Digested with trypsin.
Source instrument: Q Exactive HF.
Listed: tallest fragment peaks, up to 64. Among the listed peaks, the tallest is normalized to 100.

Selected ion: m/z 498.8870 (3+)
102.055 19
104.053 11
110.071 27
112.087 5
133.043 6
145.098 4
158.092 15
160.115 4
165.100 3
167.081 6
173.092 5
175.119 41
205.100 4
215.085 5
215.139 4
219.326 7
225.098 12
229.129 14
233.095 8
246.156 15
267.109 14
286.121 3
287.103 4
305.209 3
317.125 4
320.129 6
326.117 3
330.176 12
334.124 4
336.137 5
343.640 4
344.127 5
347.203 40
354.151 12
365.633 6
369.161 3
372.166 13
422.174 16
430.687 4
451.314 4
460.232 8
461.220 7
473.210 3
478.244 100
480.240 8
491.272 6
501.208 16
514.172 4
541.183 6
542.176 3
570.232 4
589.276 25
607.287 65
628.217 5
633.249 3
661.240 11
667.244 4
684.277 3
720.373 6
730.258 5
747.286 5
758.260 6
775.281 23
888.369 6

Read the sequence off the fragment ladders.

From precursor m/z 498.8870 and charge 3+, the neutral mass comes to 1493.639 Da.

Here is the y series, read from the C-terminus and starting from water plus a proton (19.018):
y1 175.119: +156.101 = R
y2 246.156: +71.037 = A
y3 347.203: +101.047 = T
y4 478.244: +131.041 = M
y5 607.287: +129.043 = E
y6 720.373: +113.086 = L/I
The gap from the last y ion to the whole peptide (MH+) is 774.27, which corresponds to a stretch of undetermined residues

Take a proton (1.007) as the start and read the b series from the N-terminus:
b? 372.166: +371.159 = a stretch of undetermined residues
b? 501.208: +129.042 = E
b? 661.240: +160.032 = C(+57.02)
b? 775.281: +114.041 = N
b? 888.369: +113.088 = L/I

Result: [371.159]EC(+57.02)NLEMTAR, incomplete where a mass is shown. I and L are not distinguished.

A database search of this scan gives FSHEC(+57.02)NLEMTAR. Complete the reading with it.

FSH weighs 371.159, for the gap of 371.159.
The peptide's calculated mass is 1493.639 Da.

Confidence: 0.99
Identified fragments:
- 175.119: y1
- 246.156: y2
- 347.203: y3
- 478.244: y4
- 607.287: y5
- 720.373: y6
- 372.166: b3
- 501.208: b4
- 661.240: b5
- 775.281: b6
- 888.369: b7
- 158.092: y1-NH3
- 229.129: y2-NH3
- 330.176: y3-NH3
- 165.100: y3-H2O^2
- 460.232: y4-H2O
- 461.220: y4-NH3
- 589.276: y5-H2O
- 758.260: b6-NH3
- 473.210: a4
- 633.249: a5
- 747.286: a6
- 145.098: int(TA-CO)
- 173.092: int(TA)
- 205.100: int(MT-CO)
- 215.085: int(MT-H2O)
- 225.098: int(SH)
- 233.095: int(MT)
- 267.109: int(HE)
- 514.172: int(SHEC(+57.02))
- 541.183: int(HEC(+57.02)N)
- 102.055: immonium E
- 104.053: immonium M
- 110.071: immonium H
- 112.087: immonium R-NH3
- 133.043: immonium C(cam)